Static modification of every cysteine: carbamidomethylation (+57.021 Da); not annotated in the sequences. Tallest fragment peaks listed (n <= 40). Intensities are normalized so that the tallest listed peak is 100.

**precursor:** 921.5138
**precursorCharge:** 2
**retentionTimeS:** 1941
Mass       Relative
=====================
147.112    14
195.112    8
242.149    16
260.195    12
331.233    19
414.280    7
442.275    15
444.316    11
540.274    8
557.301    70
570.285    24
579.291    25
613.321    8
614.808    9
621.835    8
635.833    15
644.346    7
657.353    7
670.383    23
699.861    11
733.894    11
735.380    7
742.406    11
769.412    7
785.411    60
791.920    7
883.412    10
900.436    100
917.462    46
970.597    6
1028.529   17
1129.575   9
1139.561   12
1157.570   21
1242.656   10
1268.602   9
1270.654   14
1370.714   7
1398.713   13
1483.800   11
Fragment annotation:
ion	m/z
b8	900.44
b5	557.30
b7	785.41
b10 2+	579.29
b10-H2O 2+	570.29
b6	670.38
b10	1157.57
y3	331.23
b9	1028.53
int(LQ)	242.15
b11 2+	635.83
b4	442.28
y1	147.11
b11	1270.65
b12	1398.71
y2	260.20
b10-H2O	1139.56
y4	444.32
b12 2+	699.86
b8-NH3	883.41
a11	1242.66
a10	1129.58
b5-NH3	540.27
b14 2+	791.92
a12	1370.71
a4	414.28
Peptide call: RATIDLDDKELQIAIK (0.99)
Molecular formula: C80H140N22O27
Error: -6.9 ppm
Intensity explained: 78%
Protein: Outer membrane transport energization protein ExbD (Fjoh_0492, A5FMP3)
Species: Flavobacterium johnsoniae
Observed mass: 1841.013 Da

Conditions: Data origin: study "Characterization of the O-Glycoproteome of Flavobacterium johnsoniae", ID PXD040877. Species of origin: Flavobacterium johnsoniae UW101. The sample: strain: UW101; material: soluble fraction; extract: SDS-PAGE gel bands, trypsin digest. Protein digestion was performed with trypsin. The mass spectrometer used for acquisition was Orbitrap Fusion Lumos.